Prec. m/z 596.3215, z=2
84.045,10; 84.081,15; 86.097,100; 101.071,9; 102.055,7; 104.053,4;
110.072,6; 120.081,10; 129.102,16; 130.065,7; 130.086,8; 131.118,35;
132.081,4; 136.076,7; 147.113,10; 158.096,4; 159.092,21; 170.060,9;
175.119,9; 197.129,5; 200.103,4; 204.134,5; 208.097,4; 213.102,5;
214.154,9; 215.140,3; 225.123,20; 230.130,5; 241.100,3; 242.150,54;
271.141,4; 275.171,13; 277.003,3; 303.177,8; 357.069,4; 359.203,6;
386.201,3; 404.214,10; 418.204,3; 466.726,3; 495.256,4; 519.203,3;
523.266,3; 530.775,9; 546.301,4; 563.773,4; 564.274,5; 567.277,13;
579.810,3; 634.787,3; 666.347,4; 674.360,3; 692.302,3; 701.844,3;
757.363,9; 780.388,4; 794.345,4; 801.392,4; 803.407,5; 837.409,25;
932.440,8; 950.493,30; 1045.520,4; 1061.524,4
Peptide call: LQIGNVYEAGK (possible, 50%) or LQLGNVYEAGK (possible, 50%)
Measured neutral mass: 1190.628 Da
Annotated peaks for the first candidate:
m/z 147.113: y1+ +K
m/z 204.134: y2+ +G
m/z 275.171: y3+ +A
m/z 404.214: y4+ +E
m/z 567.277: y5+ +Y
m/z 666.347: y6+ +V
m/z 780.388: y7+ +N
m/z 837.409: y8+ +G
m/z 950.493: y9+ +I
m/z 242.150: b2+ +LQ
m/z 129.102: y1-H2O+
m/z 130.086: y1-NH3+
m/z 386.201: y4-H2O+
m/z 1061.524: y10-NH3+
m/z 530.775: y10-H2O++
m/z 225.123: b2-NH3+
m/z 214.154: a2+
m/z 271.141: int. GNV
m/z 84.045: E-H2O immonium
m/z 84.081: K-NH3 immonium
m/z 86.097: L/I immonium
m/z 101.071: Q immonium
m/z 102.055: E immonium
m/z 136.076: Y immonium

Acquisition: In terms of species, the sample is from Mus musculus. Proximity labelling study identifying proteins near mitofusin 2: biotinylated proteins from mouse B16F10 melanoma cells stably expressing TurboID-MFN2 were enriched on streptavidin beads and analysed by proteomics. Recorded for this sample: strain: B16F10; material: cells; genotype: stable expression of TurboID-MFN2; extract: streptavidin pull-down of biotinylated proteins. Enzyme: trypsin. Spectra were recorded on Q Exactive using HCD fragmentation.